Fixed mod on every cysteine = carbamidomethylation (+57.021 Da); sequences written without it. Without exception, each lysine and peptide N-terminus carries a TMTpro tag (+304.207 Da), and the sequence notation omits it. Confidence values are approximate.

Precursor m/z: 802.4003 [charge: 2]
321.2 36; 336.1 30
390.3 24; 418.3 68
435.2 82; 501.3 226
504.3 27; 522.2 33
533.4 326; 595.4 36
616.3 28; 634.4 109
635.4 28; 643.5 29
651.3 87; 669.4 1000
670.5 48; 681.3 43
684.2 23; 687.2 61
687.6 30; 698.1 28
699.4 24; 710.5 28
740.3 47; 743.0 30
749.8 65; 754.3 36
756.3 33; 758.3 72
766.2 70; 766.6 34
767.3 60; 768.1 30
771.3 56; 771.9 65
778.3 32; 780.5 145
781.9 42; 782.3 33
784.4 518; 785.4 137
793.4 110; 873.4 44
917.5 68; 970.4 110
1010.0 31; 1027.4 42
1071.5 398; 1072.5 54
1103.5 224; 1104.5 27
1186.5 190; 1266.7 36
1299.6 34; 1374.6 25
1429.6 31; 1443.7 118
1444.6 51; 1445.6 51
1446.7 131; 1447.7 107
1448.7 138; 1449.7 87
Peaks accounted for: {"y2-NH3": 321.2, "a1": 390.3, "b1": 418.3, "y3": 501.3, "b2": 533.4, "b3": 634.4, "b3 isotope": 635.4, "precursor-H2O(2+)": 793.4, "y7": 873.4, "b6": 917.5, "y8": 970.4, "y9": 1071.5, "y9 isotope": 1072.5, "b8": 1103.5, "b8 isotope": 1104.5, "y10": 1186.5, "b9": 1266.7, "b10": 1429.6}
Top hit: IDTPGEADYYR
Estimated confidence: 0.99
Mods: only the fixed ones
Precursor error: +0.6 ppm
Share of listed intensity explained: 35%
Bond coverage: 8 of 10
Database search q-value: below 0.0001
Residues the ladder does not order: G5-E6, A7-D8

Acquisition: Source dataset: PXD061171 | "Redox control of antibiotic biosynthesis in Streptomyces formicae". Derived from Streptomyces formicae. Conditions of this sample: material: whole-cell biomass; medium: SFM agar; time: 5 days growth. For digestion, trypsin was used. Instrument = Orbitrap Eclipse; fragmentation = CID. Low-resolution MS/MS; allow 0.5 m/z on fragment masses.